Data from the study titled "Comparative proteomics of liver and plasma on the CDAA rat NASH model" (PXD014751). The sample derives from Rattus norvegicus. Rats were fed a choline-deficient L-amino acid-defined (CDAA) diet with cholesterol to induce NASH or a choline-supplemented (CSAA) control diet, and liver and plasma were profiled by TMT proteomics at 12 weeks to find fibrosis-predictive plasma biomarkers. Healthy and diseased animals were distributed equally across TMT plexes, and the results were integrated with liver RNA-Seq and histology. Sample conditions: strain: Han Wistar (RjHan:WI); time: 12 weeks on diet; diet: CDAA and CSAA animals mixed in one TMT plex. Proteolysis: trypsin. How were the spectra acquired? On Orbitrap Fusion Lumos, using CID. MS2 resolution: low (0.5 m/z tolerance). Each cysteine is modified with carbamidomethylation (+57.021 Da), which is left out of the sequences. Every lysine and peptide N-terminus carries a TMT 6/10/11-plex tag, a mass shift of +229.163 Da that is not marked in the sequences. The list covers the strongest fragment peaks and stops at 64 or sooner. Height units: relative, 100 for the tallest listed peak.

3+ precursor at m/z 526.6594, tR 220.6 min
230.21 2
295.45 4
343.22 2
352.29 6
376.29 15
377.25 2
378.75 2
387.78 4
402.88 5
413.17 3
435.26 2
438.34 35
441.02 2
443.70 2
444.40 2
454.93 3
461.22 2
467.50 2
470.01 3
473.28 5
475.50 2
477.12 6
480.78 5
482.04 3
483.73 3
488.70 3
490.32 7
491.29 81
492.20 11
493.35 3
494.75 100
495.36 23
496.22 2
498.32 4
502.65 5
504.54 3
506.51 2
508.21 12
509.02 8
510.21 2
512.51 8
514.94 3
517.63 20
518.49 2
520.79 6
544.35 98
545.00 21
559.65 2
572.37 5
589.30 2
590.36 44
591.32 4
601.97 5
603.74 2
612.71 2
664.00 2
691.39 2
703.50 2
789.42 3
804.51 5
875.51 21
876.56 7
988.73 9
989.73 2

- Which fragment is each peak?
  {"376.29": "y1", "491.29": "y2", "590.36": "y3", "703.50": "y4", "352.29": "y4²⁺", "387.78": "y5²⁺", "517.63": "y7²⁺", "343.22": "b1", "691.39": "b4", "804.51": "b5", "402.88": "b5²⁺", "875.51": "b6", "438.34": "b6²⁺", "988.73": "b7", "494.75": "b7²⁺", "601.97": "b9²⁺", "473.28": "y2-H2O", "572.37": "y3-H2O", "544.35": "b3 or b8²⁺", "377.25": "y1 iso1", "492.20": "y2 iso1", "591.32": "y3 iso1", "876.56": "b6 iso1", "989.73": "b7 iso1"}

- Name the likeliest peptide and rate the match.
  {"LNSFIALVDK": "99%"}

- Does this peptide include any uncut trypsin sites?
  It has none.

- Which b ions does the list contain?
  b1, b4, b5, b6, b7 and b9.

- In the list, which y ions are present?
  y1, y2, y3, y4, y5 and y7.